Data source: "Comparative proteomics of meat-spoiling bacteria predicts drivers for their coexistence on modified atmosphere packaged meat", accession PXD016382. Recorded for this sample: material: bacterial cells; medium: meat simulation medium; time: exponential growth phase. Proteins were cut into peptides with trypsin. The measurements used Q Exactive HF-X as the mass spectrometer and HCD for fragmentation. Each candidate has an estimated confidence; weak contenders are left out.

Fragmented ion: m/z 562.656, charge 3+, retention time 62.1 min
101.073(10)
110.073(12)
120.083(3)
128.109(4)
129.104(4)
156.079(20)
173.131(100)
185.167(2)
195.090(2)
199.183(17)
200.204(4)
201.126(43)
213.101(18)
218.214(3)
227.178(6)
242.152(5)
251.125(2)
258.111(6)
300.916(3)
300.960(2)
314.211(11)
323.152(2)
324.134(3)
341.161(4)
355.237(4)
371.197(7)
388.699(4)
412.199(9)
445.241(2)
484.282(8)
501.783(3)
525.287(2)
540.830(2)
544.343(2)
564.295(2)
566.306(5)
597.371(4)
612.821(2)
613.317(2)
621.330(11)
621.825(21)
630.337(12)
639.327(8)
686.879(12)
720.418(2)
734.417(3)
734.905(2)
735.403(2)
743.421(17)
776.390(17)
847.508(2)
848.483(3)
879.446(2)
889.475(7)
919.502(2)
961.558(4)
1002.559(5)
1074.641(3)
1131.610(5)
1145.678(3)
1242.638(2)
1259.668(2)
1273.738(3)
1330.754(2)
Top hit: TVLIQELIHNIAQGH
P(correct): 99%
Lower-ranked matches: nothing close
Modifications: none
Calculated monoisotopic mass: 1684.9261 Da
Matched intensity: 87%
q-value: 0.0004
Specificity: one end was not made by the enzyme
Residues the ladder does not order: T1-V2
Fragment ions:
m/z 101.073: immonium Q
m/z 110.073: immonium H
m/z 156.079: y(1)
m/z 173.131: a(2)
m/z 195.090: y(2)-18
m/z 199.183: LI-28 internal
m/z 201.126: b(2)
m/z 213.101: y(2)
m/z 227.178: LI internal
m/z 242.152: IQ internal
m/z 258.111: QE internal
m/z 314.211: b(3)
m/z 323.152: y(3)-18
m/z 324.134: y(3)-17
m/z 341.161: y(3)
m/z 355.237: LIQ internal
m/z 371.197: IQE internal
m/z 388.699: y(7)(2+)
m/z 412.199: y(4)
m/z 445.241: y(8)(2+)
m/z 484.282: LIQE internal
m/z 501.783: y(9)(2+)
m/z 525.287: y(5)
m/z 566.306: y(10)(2+)
m/z 621.330: y(11)-18(2+)
m/z 621.825: y(11)-17(2+)
m/z 630.337: y(11)(2+)
m/z 639.327: y(6)
m/z 686.879: y(12)(2+)
m/z 734.417: y(13)-18(2+)
m/z 734.905: y(13)-17(2+)
m/z 735.403: y(13)-17(2+) 13C
m/z 743.421: y(13)(2+)
m/z 776.390: y(7)
m/z 889.475: y(8)
m/z 1002.559: y(9)
m/z 1131.610: y(10)
m/z 1242.638: y(11)-17
m/z 1259.668: y(11)